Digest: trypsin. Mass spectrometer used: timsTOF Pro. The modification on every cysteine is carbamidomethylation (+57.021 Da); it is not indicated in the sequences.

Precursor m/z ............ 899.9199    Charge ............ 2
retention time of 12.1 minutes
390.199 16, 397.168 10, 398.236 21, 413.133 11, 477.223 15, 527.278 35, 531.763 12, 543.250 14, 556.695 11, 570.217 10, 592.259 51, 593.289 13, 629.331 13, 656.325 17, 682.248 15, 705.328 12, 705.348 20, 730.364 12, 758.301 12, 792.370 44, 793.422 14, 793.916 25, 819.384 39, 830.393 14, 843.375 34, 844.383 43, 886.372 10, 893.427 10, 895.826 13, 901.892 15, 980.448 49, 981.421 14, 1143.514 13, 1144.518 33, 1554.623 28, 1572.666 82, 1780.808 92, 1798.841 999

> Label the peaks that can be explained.
390.199: y3+, 477.223: y4+, 592.259: y5+, 705.348: y6+, 792.370: y7+, 893.427: y8+, 980.448: y9+, 1143.514: y10+, 1572.666: y14+, 843.375: y15++, 398.236: b4+, 527.278: b5+, 656.325: b6+, 819.384: b7+, 1798.841: p+

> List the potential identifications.
IIGNEEYSTSIDSQDK [0.99]

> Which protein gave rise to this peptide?
Uncharacterized ATP-dependent helicase IRC20 (IRC20, Q06554), residues 1031 to 1046.